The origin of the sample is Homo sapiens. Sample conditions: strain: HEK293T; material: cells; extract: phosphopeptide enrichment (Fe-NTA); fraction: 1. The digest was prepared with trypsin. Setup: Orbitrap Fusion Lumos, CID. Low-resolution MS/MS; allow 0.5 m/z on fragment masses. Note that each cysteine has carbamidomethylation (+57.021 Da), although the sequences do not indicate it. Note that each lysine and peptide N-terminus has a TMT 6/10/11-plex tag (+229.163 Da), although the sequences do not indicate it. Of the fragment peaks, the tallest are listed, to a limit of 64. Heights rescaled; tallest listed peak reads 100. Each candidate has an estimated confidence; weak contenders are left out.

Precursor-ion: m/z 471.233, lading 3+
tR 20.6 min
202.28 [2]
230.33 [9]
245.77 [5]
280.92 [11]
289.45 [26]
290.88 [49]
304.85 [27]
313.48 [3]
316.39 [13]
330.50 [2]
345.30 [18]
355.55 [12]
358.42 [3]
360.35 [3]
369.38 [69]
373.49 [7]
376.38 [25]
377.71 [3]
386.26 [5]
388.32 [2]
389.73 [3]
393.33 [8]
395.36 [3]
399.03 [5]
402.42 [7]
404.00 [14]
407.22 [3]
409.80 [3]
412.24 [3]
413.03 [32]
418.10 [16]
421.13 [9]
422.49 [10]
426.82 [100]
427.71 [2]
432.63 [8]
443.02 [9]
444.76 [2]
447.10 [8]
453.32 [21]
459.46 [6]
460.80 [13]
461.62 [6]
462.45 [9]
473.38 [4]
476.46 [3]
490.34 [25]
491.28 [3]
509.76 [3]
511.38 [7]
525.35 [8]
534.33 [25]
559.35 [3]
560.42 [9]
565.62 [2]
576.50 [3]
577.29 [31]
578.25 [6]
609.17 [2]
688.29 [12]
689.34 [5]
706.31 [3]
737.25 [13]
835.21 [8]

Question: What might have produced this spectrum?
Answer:
#1 DPS(ph)PESNK (99%)

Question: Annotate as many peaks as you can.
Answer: 289.45: y3^2, 304.85: b4-98^2, 345.30: b1, 369.38: b5-98^2, 376.38: y1, 393.33: y5-18^2, 402.42: y5^2, 413.03: b6-98^2, 418.10: b5^2, 473.38: y2-17, 490.34: y2, 491.28: y2 iso1, 511.38: b3-98, 534.33: y7^2, 559.35: y3-18, 560.42: y3-17, 577.29: y3, 578.25: y3 iso1, 609.17: b3, 688.29: b4-18 or y4-18

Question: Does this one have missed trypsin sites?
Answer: No, none.

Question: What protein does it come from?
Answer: Polyhomeotic-like protein 3 (PHC3, Q8NDX5), residues 261 to 268.

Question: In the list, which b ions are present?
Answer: b1, b3 and b5.

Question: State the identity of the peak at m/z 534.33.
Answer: The peak at m/z 534.33 is the ion y7^2, which here means the last 7 residues (PSPESNK), charge 2+.